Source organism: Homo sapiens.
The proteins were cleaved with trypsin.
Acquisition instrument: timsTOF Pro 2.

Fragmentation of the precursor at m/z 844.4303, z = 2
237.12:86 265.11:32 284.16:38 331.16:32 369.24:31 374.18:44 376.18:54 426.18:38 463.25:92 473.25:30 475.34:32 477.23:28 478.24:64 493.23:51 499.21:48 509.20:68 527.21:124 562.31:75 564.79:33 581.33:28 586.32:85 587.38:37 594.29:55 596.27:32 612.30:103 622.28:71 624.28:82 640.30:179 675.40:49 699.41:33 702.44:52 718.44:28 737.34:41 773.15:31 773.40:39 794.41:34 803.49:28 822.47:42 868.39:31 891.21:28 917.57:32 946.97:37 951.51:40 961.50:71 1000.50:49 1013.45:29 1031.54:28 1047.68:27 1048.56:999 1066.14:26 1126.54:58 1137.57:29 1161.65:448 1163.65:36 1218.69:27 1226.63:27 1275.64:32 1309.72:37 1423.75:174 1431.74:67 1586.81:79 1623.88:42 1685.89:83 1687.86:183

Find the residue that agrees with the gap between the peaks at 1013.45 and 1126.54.
They sit 113.09 apart, and that matches leucine or isoleucine (L/I) (residue mass 113.08).

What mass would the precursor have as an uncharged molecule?
1686.846 Da, i.e. (m/z − 1.00728) × 2.

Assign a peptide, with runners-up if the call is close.
TYN[+0.9840]FLPEFLVSTQK [98%]

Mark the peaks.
{"1048.56": "y_9", "1161.65": "y_10", "640.30": "b_5", "1423.75": "y_12", "527.21": "b_4", "463.25": "y_4", "237.12": "a_2", "586.32": "PEFLV internal", "1586.81": "y_13", "562.31": "y_5", "622.28": "b_5-H2O", "509.20": "b_4-H2O", "1126.54": "b_9", "376.18": "N[+0.9840]FL internal", "675.40": "y_6", "499.21": "a_4", "822.47": "y_7", "737.34": "b_6", "951.51": "y_8", "265.11": "b_2", "1013.45": "b_8", "1031.54": "y_9-NH3", "581.33": "y_10^2"}

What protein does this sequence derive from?
Leukocyte elastase inhibitor (SERPINB1, P30740), residues 97 to 110.

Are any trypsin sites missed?
Count: 0.

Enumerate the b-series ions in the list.
b2, b4, b5, b6, b8 and b9.